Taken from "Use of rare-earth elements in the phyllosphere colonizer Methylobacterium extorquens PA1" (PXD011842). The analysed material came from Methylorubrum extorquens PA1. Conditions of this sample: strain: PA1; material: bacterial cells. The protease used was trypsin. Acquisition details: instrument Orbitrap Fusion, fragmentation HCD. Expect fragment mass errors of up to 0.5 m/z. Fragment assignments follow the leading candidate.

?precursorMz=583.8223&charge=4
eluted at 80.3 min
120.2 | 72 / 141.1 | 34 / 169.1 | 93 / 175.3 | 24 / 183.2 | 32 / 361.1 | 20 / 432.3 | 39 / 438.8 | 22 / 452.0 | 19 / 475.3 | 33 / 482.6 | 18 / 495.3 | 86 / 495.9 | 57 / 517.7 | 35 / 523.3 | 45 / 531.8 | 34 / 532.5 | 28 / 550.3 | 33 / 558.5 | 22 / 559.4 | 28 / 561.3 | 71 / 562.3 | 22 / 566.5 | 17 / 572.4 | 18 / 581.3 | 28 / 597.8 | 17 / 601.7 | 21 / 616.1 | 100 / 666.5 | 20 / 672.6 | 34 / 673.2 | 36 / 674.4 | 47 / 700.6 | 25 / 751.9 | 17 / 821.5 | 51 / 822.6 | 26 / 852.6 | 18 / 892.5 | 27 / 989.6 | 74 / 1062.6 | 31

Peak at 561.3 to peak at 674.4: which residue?
That is a gap of 113.1, so it matches leucine or isoleucine (L/I) (residue mass 113.1).

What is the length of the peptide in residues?
22 residues.

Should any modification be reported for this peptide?
No, none.

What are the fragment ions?
| m/z | ion |
|---|---|
| 175.3 | y1 +R |
| 432.3 | y4 +AAD |
| 561.3 | y5 +E |
| 674.4 | y6 +L |
| 821.5 | y7 +F |
| 892.5 | y8 +A |
| 989.6 | y9 +P |
| 666.5 | b6 |
| 852.6 | b8 +SV |
| 475.3 | b9^2 +P |
| 1062.6 | b10 +I |
| 531.8 | b10^2 |
| 616.1 | b12^2 +PA |
| 672.6 | b13^2 +I |
| 120.2 | Imm-F |
| 562.3 | y5 M+1 |
| 822.6 | y7 M+1 |

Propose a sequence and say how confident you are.
SVKHDVSVPIPAIPAFLEAADR
Match confidence: confident

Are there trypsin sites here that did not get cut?
The enzyme failed to cut after K3, giving a count of 1.

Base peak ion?
m/z 616.1 = b12^2; the first 12 residues (SVKHDVSVPIPA), charge 2+.

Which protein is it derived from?
FAD-binding oxidoreductase (KEC54_00880, A0AAX3WFI2), residues 345 to 366.